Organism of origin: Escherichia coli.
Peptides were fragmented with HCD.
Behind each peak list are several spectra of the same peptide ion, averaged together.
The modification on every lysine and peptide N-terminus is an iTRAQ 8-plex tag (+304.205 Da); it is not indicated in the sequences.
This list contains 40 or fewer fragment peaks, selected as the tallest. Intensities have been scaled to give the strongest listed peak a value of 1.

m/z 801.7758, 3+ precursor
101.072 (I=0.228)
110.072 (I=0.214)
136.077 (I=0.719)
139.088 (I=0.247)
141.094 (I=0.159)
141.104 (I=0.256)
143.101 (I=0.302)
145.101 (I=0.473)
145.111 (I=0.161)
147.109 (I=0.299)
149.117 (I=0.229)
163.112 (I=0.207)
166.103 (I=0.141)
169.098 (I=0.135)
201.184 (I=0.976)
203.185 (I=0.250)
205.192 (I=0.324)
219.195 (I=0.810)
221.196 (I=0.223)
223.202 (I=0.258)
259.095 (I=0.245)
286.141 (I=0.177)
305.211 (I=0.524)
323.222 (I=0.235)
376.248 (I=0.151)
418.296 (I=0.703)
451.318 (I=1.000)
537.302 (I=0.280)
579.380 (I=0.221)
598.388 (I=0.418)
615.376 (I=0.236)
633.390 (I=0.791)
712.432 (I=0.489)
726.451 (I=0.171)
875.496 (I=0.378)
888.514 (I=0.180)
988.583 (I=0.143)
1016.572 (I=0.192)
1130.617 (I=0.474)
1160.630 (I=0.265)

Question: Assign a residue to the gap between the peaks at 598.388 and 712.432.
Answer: That is a gap of 114.044, so it matches asparagine (N) (residue mass 114.043).

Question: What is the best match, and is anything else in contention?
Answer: INTPASQGGIGDLYNFK
Certainty: near certain

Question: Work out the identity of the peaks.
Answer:
- 101.072: Imm-Q
- 136.077: Imm-Y
- 141.104: internal PA-CO
- 169.098: internal PA
- 286.141: internal IGD
- 305.211: whole tag
- 418.296: b1
- 451.318: y1
- 598.388: y2
- 615.376: b3-H2O
- 633.390: b3
- 712.432: y3
- 875.496: y4
- 888.514: b6
- 988.583: y5
- 1016.572: b7
- 1130.617: b9
- 1160.630: y7

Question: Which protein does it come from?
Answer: Bifunctional aldehyde-alcohol dehydrogenase AdhE (adhE, P0A9Q7), residues 396 to 412.